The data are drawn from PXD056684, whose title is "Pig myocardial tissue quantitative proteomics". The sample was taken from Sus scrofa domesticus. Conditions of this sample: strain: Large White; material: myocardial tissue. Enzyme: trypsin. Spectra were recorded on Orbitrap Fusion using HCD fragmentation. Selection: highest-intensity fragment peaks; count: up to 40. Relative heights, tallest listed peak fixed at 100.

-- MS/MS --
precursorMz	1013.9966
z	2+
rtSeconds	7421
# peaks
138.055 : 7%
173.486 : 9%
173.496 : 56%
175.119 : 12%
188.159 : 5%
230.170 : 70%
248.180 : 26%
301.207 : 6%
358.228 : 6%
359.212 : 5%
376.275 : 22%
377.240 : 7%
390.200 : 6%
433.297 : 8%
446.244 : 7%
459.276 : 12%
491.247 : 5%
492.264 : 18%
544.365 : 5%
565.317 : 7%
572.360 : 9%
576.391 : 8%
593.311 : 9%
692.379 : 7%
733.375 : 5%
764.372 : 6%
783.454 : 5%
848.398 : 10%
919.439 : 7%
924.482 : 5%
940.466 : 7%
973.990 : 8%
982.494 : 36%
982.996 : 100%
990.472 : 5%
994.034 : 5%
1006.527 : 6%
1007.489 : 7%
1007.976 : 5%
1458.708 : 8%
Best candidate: (tmt)-ESFVEM(ox)SSSSFMGK(tmt) (toss-up); (tmt)-ESFVEMSSSSFM(ox)GK(tmt) (long shot)
Precursor neutral mass: 2025.979 Da
Peak labels (best match):
230.170 tag ion
359.212 b1
376.275 y1
433.297 y2
446.244 b2
565.317 a3
593.311 b3
692.379 b4